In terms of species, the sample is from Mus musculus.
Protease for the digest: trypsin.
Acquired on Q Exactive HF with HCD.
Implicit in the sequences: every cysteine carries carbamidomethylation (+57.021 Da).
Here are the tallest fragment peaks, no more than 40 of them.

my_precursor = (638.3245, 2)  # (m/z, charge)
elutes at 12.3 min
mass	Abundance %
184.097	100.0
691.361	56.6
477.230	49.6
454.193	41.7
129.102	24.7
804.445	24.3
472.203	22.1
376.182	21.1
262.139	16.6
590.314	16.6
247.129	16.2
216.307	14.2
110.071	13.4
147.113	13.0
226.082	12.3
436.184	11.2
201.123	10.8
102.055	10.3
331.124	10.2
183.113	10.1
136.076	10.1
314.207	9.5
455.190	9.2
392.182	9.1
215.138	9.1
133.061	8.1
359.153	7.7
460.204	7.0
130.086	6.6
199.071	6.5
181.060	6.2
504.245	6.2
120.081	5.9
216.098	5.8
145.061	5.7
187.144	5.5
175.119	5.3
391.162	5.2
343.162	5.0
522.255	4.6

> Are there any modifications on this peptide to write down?
Yes. On the peptide: succinylation on K3.

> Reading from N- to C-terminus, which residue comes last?
The residue is lysine (K).

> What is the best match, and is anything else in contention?
ENK(succ)ITITNDK, confident, 99%

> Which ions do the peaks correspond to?
102.055 = a1, 129.102 = y1-H2O, 130.086 = y1-NH3, 147.113 = y1, 187.144 = internal IT-CO, 215.138 = internal IT, 216.098 = a2, 226.082 = b2-H2O, 262.139 = y2, 331.124 = internal TND, 343.162 = internal NK(succ), 359.153 = y3-NH3, 376.182 = y3, 454.193 = b3-H2O, 460.204 = y4-NH3, 472.203 = b3, 477.230 = y4, 590.314 = y5, 691.361 = y6, 804.445 = y7

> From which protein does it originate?
Heat shock cognate 71 kDa protein (Hspa8, P63017), residues 498 to 507; it is shared, with other genes numbering 2.

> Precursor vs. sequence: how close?
Error -0.8 ppm vs. calculated m/z 638.3250.